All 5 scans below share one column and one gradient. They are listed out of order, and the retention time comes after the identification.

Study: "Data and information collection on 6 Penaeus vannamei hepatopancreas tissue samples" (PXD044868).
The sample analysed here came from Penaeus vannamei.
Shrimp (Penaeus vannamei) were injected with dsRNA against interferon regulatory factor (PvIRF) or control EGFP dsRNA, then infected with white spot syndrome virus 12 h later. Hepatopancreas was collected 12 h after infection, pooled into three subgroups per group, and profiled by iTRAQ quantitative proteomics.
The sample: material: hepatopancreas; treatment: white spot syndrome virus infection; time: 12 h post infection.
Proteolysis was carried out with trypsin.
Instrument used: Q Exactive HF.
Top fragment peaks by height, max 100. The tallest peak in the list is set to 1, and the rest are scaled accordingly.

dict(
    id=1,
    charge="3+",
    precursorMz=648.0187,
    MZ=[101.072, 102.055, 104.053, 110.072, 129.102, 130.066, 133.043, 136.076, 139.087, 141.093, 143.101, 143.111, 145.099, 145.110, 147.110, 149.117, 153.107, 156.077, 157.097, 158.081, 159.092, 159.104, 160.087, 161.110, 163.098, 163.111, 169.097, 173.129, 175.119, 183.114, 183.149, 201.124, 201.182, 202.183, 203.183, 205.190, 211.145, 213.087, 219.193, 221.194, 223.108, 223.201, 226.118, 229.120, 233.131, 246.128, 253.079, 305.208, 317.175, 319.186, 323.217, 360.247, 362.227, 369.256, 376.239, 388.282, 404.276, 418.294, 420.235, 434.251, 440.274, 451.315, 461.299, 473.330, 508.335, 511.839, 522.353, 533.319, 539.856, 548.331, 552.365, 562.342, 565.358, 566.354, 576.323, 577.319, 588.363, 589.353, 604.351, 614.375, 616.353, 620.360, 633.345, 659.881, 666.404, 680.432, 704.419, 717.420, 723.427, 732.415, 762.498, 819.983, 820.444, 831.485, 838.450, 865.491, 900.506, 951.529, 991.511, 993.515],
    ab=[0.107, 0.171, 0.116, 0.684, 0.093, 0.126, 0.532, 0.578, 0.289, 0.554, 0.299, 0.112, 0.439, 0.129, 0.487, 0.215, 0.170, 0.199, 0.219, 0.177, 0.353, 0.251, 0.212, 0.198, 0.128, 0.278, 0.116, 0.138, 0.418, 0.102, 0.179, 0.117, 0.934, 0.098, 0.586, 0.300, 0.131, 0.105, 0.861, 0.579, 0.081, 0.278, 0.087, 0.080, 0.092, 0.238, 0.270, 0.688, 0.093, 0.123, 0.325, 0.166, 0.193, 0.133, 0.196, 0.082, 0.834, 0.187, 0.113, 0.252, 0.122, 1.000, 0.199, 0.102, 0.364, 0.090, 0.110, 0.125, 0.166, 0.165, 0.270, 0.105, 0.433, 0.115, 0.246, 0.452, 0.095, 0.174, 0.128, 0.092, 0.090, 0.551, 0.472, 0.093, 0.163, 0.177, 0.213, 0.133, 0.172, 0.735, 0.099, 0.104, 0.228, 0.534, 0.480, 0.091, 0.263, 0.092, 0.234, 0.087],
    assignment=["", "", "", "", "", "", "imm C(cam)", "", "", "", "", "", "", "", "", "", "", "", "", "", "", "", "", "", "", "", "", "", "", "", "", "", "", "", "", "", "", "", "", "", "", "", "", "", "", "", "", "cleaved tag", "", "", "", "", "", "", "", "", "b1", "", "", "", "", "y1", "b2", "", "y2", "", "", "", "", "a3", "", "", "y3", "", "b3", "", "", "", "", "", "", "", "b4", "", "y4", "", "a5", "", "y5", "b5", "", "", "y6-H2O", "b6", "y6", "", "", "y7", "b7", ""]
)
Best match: [iTRAQ8plex]-VGDGVVC[Carbamidomethyl]IDGTGGK[iTRAQ8plex]
Confidence: firm
RT: 34.4 min

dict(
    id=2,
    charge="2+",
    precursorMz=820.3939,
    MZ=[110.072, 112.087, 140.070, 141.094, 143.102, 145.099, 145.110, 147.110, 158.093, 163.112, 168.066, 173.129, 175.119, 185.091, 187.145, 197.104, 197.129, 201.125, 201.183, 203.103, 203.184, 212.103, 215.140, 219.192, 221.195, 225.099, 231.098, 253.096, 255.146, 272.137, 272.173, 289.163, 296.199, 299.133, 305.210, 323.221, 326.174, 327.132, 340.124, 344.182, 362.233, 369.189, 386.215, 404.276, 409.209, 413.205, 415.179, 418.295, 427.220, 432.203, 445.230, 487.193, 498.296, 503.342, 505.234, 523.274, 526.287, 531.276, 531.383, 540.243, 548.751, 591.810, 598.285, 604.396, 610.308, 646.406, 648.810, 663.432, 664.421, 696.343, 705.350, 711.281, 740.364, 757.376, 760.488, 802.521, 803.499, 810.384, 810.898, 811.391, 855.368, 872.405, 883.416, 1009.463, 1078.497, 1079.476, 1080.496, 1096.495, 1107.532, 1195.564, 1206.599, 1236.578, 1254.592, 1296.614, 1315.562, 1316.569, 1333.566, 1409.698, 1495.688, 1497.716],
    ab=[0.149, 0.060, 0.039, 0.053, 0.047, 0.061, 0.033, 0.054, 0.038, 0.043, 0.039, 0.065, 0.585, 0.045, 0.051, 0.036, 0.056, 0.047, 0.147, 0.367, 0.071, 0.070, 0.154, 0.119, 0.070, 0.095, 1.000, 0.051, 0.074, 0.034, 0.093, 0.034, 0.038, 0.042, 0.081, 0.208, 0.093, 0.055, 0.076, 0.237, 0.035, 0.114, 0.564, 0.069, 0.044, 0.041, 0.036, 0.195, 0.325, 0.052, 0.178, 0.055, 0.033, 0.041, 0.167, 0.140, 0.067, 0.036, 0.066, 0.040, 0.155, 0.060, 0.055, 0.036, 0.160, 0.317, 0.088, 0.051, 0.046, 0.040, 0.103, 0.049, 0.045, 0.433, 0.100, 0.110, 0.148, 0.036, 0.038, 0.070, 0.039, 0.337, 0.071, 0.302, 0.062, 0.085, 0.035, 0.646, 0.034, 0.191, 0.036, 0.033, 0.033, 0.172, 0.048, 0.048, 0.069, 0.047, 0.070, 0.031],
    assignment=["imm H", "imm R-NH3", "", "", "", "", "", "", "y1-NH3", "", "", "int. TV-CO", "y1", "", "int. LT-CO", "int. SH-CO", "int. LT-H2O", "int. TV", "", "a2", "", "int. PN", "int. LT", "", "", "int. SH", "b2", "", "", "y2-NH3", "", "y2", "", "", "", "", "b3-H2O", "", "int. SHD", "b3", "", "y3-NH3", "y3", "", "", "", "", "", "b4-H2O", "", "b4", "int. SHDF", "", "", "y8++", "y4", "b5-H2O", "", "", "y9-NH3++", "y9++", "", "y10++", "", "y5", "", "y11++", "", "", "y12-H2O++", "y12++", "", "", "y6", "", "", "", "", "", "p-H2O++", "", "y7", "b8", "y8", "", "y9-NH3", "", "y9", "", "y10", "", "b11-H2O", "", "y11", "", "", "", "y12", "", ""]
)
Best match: TELTVSHDFSHPNR
Confidence: firm
RT: 24.6 min

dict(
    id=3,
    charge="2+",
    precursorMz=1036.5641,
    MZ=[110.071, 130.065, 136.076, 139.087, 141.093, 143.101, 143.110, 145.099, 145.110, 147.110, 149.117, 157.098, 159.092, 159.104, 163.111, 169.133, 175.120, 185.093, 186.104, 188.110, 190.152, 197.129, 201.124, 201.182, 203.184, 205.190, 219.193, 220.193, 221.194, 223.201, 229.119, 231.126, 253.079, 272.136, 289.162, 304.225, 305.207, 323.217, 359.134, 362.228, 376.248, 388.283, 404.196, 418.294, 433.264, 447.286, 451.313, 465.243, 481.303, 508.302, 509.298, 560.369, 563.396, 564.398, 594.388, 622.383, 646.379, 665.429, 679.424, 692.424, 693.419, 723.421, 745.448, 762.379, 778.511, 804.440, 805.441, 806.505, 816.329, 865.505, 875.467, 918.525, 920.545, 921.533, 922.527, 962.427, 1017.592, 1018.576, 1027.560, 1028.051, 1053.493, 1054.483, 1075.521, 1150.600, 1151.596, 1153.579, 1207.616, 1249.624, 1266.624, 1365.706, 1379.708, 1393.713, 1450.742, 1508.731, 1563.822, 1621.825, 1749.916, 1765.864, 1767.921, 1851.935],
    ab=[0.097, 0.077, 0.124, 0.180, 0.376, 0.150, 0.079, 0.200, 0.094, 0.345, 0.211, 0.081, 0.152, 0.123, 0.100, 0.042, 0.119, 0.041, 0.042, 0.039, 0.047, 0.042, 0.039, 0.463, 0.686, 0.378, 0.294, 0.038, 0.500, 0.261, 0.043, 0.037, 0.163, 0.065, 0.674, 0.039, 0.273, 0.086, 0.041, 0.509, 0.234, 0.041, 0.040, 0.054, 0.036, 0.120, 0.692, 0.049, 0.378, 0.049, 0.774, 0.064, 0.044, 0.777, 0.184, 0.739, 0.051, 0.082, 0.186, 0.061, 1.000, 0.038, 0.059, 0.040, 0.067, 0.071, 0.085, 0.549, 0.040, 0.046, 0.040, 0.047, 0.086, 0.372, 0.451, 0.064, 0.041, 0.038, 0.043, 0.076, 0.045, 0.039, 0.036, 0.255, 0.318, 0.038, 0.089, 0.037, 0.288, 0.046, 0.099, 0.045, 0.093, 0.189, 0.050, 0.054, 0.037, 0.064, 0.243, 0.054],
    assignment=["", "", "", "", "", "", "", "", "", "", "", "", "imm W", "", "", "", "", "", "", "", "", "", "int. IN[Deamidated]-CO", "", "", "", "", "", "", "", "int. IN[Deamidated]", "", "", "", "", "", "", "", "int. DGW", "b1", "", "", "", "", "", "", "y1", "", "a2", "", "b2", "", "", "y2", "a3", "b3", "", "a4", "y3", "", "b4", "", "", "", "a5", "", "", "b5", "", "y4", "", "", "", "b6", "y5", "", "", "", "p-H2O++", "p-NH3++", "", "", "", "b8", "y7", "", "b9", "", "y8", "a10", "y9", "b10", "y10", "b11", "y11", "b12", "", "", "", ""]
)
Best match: [iTRAQ8plex]-GFLAIN[Deamidated]NDGWDLK[iTRAQ8plex]
Confidence: firm
RT: 52.6 min

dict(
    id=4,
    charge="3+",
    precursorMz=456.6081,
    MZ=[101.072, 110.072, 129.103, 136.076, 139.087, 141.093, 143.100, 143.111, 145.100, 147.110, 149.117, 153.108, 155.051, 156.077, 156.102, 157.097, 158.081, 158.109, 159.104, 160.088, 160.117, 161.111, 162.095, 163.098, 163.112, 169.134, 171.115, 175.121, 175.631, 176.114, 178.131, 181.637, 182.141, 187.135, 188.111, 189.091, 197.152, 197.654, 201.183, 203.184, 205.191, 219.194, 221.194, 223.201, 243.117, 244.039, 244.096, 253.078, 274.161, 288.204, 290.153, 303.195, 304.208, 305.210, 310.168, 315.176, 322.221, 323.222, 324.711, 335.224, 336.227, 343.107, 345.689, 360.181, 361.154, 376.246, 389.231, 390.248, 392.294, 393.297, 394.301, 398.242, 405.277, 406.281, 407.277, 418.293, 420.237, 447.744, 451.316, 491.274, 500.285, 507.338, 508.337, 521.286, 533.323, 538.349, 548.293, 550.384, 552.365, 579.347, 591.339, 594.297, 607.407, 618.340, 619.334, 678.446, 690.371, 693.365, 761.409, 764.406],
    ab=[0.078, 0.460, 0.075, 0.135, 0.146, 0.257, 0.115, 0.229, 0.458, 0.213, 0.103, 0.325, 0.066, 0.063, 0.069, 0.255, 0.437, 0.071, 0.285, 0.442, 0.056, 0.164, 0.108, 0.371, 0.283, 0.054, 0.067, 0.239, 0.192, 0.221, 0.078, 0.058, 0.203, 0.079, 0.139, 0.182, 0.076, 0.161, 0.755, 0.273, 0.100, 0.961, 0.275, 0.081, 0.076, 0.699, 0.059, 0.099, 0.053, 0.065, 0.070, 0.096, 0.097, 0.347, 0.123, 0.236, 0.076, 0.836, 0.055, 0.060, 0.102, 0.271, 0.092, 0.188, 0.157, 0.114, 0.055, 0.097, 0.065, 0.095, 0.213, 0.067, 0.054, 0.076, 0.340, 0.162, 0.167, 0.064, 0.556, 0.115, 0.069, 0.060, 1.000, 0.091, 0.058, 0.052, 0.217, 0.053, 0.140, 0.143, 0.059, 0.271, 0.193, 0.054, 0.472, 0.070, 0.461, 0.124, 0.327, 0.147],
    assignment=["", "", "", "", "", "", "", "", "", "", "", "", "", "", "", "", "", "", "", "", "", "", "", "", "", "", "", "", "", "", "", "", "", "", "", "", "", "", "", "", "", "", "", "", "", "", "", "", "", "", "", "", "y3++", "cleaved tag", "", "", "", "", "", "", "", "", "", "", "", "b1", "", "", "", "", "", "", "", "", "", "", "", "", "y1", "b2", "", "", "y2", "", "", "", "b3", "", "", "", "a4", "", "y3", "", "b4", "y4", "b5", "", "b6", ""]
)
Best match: [iTRAQ8plex]-AN[Deamidated]GAAAVGK[iTRAQ8plex]
Confidence: firm
RT: 21.8 min

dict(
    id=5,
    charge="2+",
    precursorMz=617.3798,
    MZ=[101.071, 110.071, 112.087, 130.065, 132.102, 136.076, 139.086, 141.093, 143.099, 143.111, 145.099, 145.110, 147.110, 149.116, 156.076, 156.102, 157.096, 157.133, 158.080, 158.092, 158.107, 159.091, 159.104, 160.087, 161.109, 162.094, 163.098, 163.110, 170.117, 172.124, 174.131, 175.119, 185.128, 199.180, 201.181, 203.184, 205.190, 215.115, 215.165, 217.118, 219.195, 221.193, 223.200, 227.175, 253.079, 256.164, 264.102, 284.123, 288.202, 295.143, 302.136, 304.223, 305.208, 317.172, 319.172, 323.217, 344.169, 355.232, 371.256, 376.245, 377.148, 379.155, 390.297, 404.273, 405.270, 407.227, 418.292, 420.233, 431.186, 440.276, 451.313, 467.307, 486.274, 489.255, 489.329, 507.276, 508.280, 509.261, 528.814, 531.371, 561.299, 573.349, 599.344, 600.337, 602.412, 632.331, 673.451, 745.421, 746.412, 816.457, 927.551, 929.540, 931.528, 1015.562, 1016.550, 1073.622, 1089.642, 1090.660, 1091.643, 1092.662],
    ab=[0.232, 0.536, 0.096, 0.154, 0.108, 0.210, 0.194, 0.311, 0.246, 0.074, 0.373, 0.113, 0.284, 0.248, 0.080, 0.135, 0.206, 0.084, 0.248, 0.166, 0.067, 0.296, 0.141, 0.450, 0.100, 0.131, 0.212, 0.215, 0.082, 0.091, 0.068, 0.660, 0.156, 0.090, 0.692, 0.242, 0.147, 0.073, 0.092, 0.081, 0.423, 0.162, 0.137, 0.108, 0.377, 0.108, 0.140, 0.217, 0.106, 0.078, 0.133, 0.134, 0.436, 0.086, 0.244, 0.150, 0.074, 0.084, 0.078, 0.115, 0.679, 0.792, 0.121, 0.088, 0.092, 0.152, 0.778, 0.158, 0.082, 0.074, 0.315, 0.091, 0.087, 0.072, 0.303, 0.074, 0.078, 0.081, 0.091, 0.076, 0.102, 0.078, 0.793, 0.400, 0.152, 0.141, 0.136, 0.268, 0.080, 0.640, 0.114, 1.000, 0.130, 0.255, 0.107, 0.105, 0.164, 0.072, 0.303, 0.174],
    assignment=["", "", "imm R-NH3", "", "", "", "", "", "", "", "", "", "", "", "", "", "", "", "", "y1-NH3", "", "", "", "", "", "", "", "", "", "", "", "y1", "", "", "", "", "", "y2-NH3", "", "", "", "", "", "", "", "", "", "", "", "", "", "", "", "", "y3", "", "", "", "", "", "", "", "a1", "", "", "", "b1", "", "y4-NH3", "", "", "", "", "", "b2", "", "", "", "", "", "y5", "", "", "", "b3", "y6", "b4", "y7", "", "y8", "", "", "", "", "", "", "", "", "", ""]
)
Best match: [iTRAQ8plex]-LALALESGR
Confidence: firm
RT: 45.5 min